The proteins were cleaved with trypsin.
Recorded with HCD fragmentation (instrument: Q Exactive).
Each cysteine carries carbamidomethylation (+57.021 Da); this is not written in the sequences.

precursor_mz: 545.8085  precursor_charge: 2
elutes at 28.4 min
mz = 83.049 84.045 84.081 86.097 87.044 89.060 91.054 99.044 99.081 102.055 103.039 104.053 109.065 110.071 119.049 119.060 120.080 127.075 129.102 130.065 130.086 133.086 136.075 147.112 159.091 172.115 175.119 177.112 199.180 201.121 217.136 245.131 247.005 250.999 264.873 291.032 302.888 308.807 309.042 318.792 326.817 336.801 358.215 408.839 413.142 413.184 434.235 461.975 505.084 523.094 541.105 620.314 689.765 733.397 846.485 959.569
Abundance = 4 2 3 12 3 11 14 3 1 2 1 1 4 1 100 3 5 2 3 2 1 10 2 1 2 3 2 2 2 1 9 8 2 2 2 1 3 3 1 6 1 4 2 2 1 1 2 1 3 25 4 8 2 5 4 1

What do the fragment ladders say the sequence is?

Taking the precursor at m/z 545.8085 with its charge of 2+, we get a neutral mass of 1089.602 Da.

From a start of water plus a proton (19.018), the y ions read from the C-terminal end:
y1 175.119: +156.101 = R
y(n) 434.235: +259.116 = a gap that could be C(+57.02) + V, or K + M, or M + Q
y(n) 620.314: +186.079 = W
y(n) 733.397: +113.083 = L/I
y(n) 846.485: +113.088 = L/I
y(n) 959.569: +113.084 = L/I
Step from the last y ion to MH+: 131.04 = M

Beginning at a proton (1.007), read the b ions from the N-terminus:
b2 245.131: +244.124 = a gap that could be F + P, or L/I + M
b3 358.215: +113.084 = L/I

These singly charged ions give only part of the sequence: MLLLW[gap 259.116]R. Read L as L or I.

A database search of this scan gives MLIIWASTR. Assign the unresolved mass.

AST accounts for the 259.116 gap (calc. 259.117).
Peptide mass: 1089.600 Da (calculated).

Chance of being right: 0.99
Fragment annotation:
- Imm-L/I, 86.097
- Imm-M, 104.053
- Imm-W, 159.091
- y1, 175.119
- a2, 217.136
- b2, 245.131
- b3, 358.215
- y4, 434.235
- y5, 620.314
- y6, 733.397
- y7, 846.485
- y8, 959.569